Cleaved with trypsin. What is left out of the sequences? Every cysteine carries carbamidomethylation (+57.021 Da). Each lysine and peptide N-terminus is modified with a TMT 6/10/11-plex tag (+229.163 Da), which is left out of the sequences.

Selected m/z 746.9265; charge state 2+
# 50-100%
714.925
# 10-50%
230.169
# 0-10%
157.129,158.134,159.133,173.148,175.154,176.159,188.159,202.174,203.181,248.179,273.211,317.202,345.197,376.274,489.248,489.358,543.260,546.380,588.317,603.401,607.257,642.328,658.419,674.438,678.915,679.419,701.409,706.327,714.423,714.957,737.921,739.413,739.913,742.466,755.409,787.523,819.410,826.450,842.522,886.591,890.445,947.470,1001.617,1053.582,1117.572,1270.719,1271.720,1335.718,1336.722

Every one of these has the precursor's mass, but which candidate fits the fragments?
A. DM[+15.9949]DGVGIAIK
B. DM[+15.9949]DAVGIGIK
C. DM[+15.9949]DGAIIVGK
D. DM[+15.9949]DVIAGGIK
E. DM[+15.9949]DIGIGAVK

Chosen: D (DM[+15.9949]DVIAGGIK).

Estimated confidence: confident
Ion assignments: 230.169 (whole tag) | 317.202 (a1+) | 345.197 (b1+) | 376.274 (y1+) | 489.358 (y2+) | 543.260 (b3-CH4SO+) | 546.380 (y3+) | 603.401 (y4+) | 607.257 (b3+) | 642.328 (b4-CH4SO+) | 674.438 (y5+) | 706.327 (b4+) | 714.925 (p-CH4SO++) | 737.921 (p-H2O++) | 755.409 (b5-CH4SO+) | 787.523 (y6+) | 819.410 (b5+) | 826.450 (b6-CH4SO+) | 886.591 (y7+) | 890.445 (b6+) | 947.470 (b7+) | 1001.617 (y8+) | 1053.582 (b9-CH4SO+) | 1117.572 (b9+)